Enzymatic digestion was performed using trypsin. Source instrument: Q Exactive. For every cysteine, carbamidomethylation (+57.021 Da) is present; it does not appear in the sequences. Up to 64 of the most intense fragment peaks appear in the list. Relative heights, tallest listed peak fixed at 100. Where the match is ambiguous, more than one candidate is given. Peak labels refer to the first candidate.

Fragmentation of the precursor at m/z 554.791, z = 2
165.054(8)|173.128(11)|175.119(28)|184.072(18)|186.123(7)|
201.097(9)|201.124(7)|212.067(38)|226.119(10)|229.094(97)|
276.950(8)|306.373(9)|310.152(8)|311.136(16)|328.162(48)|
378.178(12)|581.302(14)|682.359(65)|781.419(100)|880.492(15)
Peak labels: 175.12 is y1, 581.30 is y5, 682.36 is y6, 781.42 is y7, 880.49 is y8, 229.09 is b2, 328.16 is b3, 378.18 is y3-17, 212.07 is b2-17, 310.15 is b3-18, 311.14 is b3-17, 201.10 is a2, 173.13 is VT-28 internal, 201.12 is VT internal
Best match: NNVVTSVYGR
Posterior probability: 0.99
Modified residues: none | Chemical formula: C47H77N15O16 | Calculated mass: 1107.5673 Da | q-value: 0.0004 | Order not shown by the fragments: S6-G9